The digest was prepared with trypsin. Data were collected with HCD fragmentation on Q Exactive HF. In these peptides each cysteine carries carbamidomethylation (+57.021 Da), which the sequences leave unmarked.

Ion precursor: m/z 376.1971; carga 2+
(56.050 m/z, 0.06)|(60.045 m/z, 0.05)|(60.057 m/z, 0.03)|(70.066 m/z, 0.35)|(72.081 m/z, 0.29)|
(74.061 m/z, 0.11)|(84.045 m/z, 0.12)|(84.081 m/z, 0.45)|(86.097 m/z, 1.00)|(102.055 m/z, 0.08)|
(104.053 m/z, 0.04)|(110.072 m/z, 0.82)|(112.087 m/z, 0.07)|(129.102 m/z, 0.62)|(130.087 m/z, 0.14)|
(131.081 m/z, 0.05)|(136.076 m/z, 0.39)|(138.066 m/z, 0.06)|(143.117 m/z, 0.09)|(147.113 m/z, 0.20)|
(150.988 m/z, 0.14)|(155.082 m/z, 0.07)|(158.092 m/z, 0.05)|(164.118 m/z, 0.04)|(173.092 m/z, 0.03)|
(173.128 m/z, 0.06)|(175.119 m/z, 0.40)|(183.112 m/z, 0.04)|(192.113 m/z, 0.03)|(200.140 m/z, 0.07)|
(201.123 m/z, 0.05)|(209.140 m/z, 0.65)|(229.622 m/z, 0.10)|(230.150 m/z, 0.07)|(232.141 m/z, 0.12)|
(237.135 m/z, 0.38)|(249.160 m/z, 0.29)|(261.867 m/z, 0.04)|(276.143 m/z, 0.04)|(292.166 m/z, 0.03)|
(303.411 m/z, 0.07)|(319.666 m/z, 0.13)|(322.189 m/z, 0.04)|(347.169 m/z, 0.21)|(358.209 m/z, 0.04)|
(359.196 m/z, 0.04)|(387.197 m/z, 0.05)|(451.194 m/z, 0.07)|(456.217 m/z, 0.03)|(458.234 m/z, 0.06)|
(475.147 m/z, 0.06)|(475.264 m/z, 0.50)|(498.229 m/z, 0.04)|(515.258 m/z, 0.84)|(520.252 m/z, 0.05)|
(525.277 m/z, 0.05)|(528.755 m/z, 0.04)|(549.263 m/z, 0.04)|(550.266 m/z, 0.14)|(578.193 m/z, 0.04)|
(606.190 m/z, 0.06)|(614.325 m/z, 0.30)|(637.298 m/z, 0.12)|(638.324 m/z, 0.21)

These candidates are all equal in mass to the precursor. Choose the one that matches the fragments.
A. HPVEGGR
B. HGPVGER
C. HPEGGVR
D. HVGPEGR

Answer D: HVGPEGR.

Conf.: 98%
Peak identities: 70.066 imm P | 72.081 imm V | 84.045 imm E-H2O | 102.055 imm E | 110.072 imm H | 112.087 imm R-NH3 | 155.082 GP internal | 158.092 y1-NH3 | 175.119 y1 | 209.140 a2 | 229.622 y4++ | 232.141 y2 | 237.135 b2 | 276.143 b3-H2O | 458.234 y4 | 498.229 y5-NH3 | 515.258 y5 | 520.252 b5 | 614.325 y6